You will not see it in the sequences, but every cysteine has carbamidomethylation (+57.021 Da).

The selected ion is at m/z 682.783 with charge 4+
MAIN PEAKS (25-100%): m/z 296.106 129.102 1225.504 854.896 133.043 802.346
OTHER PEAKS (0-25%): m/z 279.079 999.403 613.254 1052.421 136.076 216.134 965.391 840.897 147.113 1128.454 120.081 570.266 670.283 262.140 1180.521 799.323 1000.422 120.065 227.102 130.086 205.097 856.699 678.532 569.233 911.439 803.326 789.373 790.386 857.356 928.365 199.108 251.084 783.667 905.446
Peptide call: CYGGSRGFNCESKPEAEETCFDK (prob. 99%)
Modified residues: only the fixed ones
Chemical formula: C112H166N32O42S3
Protein's organism: Homo sapiens
Precursor neutral mass: 2727.103 Da
Termini: one end was not made by the enzyme
Identified fragments: 147.113 [y1+ +K], 262.140 [y2+ +D], 569.233 [y4+ +CF], 670.283 [y5+ +T], 799.323 [y6+ +E], 928.365 [y7+ +E], 1128.454 [y9+ +EA], 1225.504 [y10+ +P], 613.254 [y10++], 802.346 [y21+++], 856.699 [y22+++ +Y], 999.403 [b9+], 965.391 [b17++], 129.102 [y1-H2O+], 130.086 [y1-NH3+], 133.043 [a1+], 296.106 [a2+], 678.532 [precursor-NH3++++], 199.108 [internal PE-CO], 205.097 [internal GF], 216.134 [internal SK], 227.102 [internal PE], 120.081 [F immonium], 136.076 [Y immonium]

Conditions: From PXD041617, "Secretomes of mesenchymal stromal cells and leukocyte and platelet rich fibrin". Species sampled: Homo sapiens. The study compares the secreted proteome of human bone marrow mesenchymal stromal cells with that of leukocyte- and platelet-rich fibrin, an established growth-factor therapy, in the context of wound healing and regeneration. Conditioned media from three donors per group were analysed by label-free quantitative proteomics, with an additional pooled sample per group. Experimental condition: material: L-PRF conditioned medium; extract: conditioned medium, 3 kDa ultrafiltration. The proteins had been digested by trypsin. Which instrument and fragmentation? LTQ Orbitrap Elite and HCD.